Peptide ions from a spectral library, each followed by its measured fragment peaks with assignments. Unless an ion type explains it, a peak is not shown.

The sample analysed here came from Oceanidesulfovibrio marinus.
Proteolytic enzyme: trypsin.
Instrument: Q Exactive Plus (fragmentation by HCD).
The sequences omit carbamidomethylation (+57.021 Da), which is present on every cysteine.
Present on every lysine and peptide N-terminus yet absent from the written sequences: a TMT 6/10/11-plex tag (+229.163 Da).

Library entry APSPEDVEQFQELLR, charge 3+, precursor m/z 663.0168
101.0712 12 imm. Q
102.0552 12 imm. E
120.0807 31 imm. F
175.1186 44 y1
187.1073 19 int DV-CO
215.1024 7 int DV
227.1023 13 int PE
229.1177 10 int VE
230.1696 18 whole tag
240.0973 17 int EQ-H2O
258.1080 14 int EQ
276.1335 10 int QF
288.2020 26 y2
301.2065 28 b1
342.1284 64 int PED
401.2859 19 y3
458.2548 9 y7-H2O++
467.2814 17 b3-H2O
485.2910 97 b3
530.3287 25 y4
641.3622 9 y5-NH3
658.3876 32 y5
711.3865 22 b5
805.4556 50 y6
826.4129 100 b6
916.4897 13 y7-NH3
925.4821 17 b7
933.5148 34 y7
1044.5448 7 y8-H2O
1054.5245 14 b8
1062.5570 31 y8
How sure: 99%

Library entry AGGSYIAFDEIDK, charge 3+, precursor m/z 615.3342
102.0553 5 imm. E
120.0809 71 imm. F
136.0755 16 imm. Y
191.1177 12 int AF-CO
217.0817 5 int DE-CO
219.1126 9 int AF
230.1698 23 whole tag
235.1073 6 int FD-CO
245.0766 22 int DE
263.1023 21 int FD
301.2076 4 b1
334.1390 15 int AFD
376.2750 68 y1
392.1444 10 int FDE
484.2712 4 b4-H2O
491.3020 100 y2
502.2816 15 b4
604.3862 40 y3
637.3501 11 a5
647.3345 4 b5-H2O
665.3449 86 b5
715.4170 5 y4-H2O
733.4288 17 y4
750.4350 8 a6
778.4290 44 b6
848.4561 21 y5
849.4653 52 b7
995.5255 8 y6
996.5316 8 b8
1066.5632 4 y7
1111.5601 7 b9
1240.6036 7 b10
How sure: 99%